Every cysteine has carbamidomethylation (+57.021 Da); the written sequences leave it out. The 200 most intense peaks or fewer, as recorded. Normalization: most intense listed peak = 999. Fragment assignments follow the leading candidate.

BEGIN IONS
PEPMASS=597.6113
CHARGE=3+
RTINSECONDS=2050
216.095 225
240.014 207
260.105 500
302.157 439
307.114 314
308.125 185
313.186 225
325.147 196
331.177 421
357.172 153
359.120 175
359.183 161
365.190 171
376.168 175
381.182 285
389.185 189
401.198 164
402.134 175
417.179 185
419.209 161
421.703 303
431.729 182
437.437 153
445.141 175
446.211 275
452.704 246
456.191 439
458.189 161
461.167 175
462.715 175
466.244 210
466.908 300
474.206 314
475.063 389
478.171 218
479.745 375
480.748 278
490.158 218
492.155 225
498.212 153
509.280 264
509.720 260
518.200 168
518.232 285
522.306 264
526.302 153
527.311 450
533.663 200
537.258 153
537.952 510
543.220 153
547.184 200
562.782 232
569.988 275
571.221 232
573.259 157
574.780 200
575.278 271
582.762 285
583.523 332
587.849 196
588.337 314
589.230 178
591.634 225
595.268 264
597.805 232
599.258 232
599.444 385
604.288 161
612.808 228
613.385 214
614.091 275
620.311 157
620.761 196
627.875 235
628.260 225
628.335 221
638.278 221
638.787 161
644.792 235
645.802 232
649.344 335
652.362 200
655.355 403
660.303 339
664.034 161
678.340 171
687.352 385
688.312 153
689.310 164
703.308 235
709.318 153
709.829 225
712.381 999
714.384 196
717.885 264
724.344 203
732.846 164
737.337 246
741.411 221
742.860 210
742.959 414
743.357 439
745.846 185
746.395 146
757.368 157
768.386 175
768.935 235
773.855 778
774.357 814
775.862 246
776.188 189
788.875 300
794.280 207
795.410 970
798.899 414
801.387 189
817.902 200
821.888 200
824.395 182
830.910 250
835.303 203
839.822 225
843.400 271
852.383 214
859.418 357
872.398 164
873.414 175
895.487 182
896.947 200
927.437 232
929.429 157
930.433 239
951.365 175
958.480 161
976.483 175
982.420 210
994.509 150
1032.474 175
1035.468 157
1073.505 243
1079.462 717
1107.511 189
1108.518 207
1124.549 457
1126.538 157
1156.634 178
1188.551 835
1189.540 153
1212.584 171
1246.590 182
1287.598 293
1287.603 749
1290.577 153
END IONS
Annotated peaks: y4+ = 526.302 | y5+ +E = 655.355 | y6+ +G = 712.381 | y7+ +M[Oxidation] = 859.418 | y8+ +V = 958.480 | y8++ = 479.745 | y9+ +D = 1073.505 | y9++ = 537.258 | y10+ +D = 1188.551 | y11+ +V = 1287.598 | y12++ +M = 709.829 | y14++ +GA = 773.855 | b3+ +MIG = 302.157 | b10+ = 1079.462 | y4-NH3+ = 509.280 | y7-CH4SO+ = 795.410 | y7-NH3++ = 421.703 | y15-NH3++ = 821.888 | y14++ 13C = 774.357
Match: MIGAMVDDVM[Oxidation]GETLHR
Chance of being right: 0.99
Formula: C73H123N21O25S3
Mass error: -2.3 ppm
Matched intensity: 22%
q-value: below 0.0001
Protein's organism: Caulobacter vibrioides
Precursor neutral mass: 1789.812 Da

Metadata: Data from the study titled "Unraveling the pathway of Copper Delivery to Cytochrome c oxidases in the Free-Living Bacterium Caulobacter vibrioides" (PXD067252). The origin of the sample is Caulobacter vibrioides NA1000. The peptides come from proteins digested with trypsin. Acquisition instrument: timsTOF Pro.